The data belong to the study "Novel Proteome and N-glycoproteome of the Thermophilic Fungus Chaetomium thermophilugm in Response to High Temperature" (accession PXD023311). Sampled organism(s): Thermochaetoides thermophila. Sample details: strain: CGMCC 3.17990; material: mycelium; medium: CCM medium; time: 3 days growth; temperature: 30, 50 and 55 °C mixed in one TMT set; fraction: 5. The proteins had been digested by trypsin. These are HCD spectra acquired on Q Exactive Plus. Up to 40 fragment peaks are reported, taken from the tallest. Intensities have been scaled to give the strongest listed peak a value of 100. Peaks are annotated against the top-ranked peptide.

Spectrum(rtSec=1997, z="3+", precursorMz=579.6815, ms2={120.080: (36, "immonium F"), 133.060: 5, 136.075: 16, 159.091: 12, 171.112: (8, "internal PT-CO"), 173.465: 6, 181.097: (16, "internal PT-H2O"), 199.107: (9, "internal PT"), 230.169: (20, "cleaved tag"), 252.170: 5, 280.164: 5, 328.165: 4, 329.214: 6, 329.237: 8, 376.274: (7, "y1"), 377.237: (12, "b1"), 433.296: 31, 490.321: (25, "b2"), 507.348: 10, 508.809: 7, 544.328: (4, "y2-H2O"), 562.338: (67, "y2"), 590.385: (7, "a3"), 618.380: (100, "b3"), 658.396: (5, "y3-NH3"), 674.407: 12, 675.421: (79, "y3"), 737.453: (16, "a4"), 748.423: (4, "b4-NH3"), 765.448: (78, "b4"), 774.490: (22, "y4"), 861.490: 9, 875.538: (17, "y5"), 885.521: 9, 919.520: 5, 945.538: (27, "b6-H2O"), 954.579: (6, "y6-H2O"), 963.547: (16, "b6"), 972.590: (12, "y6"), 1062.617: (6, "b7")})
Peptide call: (tmt)-FLQFPTVLE(cam)K(tmt)
Posterior probability: 0.90
Modified residues: a TMT 6/10/11-plex tag on the N-terminus, carbamidomethylation on E9 and a TMT 6/10/11-plex tag on K10
Monoisotopic mass: 1736.0278 Da
Matched intensity: 80%
Backbone bonds with an ion: 9 of 9
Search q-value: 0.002
Protein: Arsenite translocating ATPase-like protein (CTHT_0061710, G0SFE0)
Order not shown by the fragments: none